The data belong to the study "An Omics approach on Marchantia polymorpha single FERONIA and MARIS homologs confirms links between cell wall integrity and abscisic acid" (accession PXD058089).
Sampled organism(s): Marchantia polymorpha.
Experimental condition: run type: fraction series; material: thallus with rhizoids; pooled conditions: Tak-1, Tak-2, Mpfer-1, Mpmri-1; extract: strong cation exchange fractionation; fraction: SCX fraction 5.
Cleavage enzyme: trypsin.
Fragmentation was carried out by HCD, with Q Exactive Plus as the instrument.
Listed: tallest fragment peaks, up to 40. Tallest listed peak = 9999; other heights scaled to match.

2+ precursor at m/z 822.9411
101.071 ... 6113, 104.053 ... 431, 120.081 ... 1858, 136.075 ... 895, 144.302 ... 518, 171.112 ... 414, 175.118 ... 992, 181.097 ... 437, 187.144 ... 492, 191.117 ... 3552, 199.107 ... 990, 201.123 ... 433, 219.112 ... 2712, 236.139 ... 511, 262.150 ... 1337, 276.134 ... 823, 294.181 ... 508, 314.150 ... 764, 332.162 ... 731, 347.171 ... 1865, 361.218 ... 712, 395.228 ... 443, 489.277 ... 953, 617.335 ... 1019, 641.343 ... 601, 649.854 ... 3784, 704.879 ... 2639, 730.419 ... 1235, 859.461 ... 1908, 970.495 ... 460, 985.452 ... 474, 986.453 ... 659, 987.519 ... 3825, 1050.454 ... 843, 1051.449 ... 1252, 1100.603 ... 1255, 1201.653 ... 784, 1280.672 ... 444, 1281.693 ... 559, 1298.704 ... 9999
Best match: AFQPTIQELQQVSR, probability 99%
Calculated mass: 1643.8631 Da
Intensity explained: 83%
Backbone bonds with an ion: 12 of 13
Protein's organism: Marchantia polymorpha
Explained peaks:
101.071 ... 6113 immonium Q, 104.053 ... 431 ?, 120.081 ... 1858 immonium F, 136.075 ... 895 ?, 144.302 ... 518 ?, 171.112 ... 414 internal-PT-28, 175.118 ... 992 y1, 181.097 ... 437 internal-PT-18, 187.144 ... 492 ?, 191.117 ... 3552 a2, 199.107 ... 990 internal-PT, 201.123 ... 433 ?, 219.112 ... 2712 b2, 236.139 ... 511 ?, 262.150 ... 1337 y2, 276.134 ... 823 internal-FQ, 294.181 ... 508 ?, 314.150 ... 764 ?, 332.162 ... 731 ?, 347.171 ... 1865 b3, 361.218 ... 712 y3, 395.228 ... 443 ?, 489.277 ... 953 y4, 617.335 ... 1019 y5, 641.343 ... 601 y11-17^2, 649.854 ... 3784 y11^2, 704.879 ... 2639 y12-18^2, 730.419 ... 1235 y6, 859.461 ... 1908 y7, 970.495 ... 460 y8-17, 985.452 ... 474 ?, 986.453 ... 659 ?, 987.519 ... 3825 y8, 1050.454 ... 843 ?, 1051.449 ... 1252 ?, 1100.603 ... 1255 y9, 1201.653 ... 784 y10, 1280.672 ... 444 ?, 1281.693 ... 559 ?, 1298.704 ... 9999 y11